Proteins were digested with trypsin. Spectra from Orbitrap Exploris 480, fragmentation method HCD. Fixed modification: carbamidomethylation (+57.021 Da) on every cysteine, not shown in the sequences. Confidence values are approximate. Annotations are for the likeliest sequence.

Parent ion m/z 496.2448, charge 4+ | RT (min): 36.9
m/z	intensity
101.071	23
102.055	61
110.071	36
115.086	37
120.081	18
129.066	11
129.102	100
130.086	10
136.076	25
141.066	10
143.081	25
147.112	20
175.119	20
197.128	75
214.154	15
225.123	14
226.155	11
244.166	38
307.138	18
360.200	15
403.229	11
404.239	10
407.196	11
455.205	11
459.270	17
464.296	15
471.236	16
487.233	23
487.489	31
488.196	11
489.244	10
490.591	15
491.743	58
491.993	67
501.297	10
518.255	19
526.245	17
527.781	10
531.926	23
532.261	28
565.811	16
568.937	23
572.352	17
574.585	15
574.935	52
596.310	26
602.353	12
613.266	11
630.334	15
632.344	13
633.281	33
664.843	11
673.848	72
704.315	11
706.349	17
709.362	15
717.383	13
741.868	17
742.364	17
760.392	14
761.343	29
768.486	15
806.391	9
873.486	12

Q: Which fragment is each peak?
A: 147.11 -> y1, 244.17 -> y2, 501.30 -> y4, 602.35 -> y5, 717.38 -> y6, 527.78 -> y9++, 596.31 -> y10++, 706.35 -> y12++, 471.24 -> y12+++, 741.87 -> y13++, 806.39 -> y14++, 129.10 -> y1-H2O, 130.09 -> y1-NH3, 226.16 -> y2-H2O, 225.12 -> b2-NH3, 101.07 -> a1, 214.15 -> a2, 491.74 -> precursor-H2O++++, 491.99 -> precursor-NH3++++, 102.06 -> E immonium, 110.07 -> H immonium, 136.08 -> Y immonium, 742.36 -> y13++ iso1

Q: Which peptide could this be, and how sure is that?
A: QLEEAGYHVTHDTEKPK [0.99]
Likely interfering peptide: KKLVEQGADDIDR (3+, m/z 496.27): 175.12 -> y1, 403.23 -> y3, 518.26 -> y4, 633.28 -> y5, 704.32 -> y6, 761.34 -> y7